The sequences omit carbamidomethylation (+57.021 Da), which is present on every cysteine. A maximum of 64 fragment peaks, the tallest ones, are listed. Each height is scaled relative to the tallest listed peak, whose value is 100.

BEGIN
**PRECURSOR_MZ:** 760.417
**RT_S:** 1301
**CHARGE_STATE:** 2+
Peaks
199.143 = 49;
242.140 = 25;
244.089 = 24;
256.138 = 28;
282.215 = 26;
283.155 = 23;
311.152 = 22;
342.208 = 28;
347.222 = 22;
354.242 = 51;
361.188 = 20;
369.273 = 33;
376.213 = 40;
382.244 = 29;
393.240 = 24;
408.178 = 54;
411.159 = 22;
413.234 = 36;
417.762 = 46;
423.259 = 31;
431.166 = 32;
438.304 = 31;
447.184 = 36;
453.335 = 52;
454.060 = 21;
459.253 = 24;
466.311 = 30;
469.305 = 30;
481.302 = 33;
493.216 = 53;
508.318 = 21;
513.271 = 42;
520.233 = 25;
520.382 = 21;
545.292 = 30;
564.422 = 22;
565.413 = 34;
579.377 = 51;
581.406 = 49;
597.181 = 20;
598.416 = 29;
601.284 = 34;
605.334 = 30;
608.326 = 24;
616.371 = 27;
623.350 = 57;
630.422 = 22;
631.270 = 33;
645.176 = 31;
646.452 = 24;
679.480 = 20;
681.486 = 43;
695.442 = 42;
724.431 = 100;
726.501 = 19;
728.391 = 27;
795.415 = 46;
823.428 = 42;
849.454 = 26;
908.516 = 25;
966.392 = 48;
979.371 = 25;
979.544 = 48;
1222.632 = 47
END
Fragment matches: 347.222 = y3 +SLK; 795.415 = y7; 908.516 = y8 +I; 979.544 = y9 +A; 1222.632 = y11 +DQ; 199.143 = b2 +VV; 413.234 = b4 +VD; 545.292 = y10-H2O²⁺
Potential peptides: {"VVVDQAIAYVDSLK": "toss-up", "VVVDQALAYVDSLK": "toss-up"}
Precursor neutral mass: 1518.819 Da

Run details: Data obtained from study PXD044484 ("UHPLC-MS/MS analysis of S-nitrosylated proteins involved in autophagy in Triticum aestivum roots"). The sample material stems from Triticum aestivum. The study examines protein S-nitrosylation in wheat roots during induced autophagy. Roots were incubated in water (control), antimycin A, potassium nitrite or S-nitrosoglutathione, and gel bands reacting with anti-S-nitrosocysteine antibodies were cut and identified by bottom-up proteomics. Sample details: strain: Kazanskaya Yubileinaya; material: root tips; extract: water-soluble proteins, in-gel trypsin digest of excised gel band. Proteolysis: trypsin. Analysis was carried out on timsTOF Pro 2.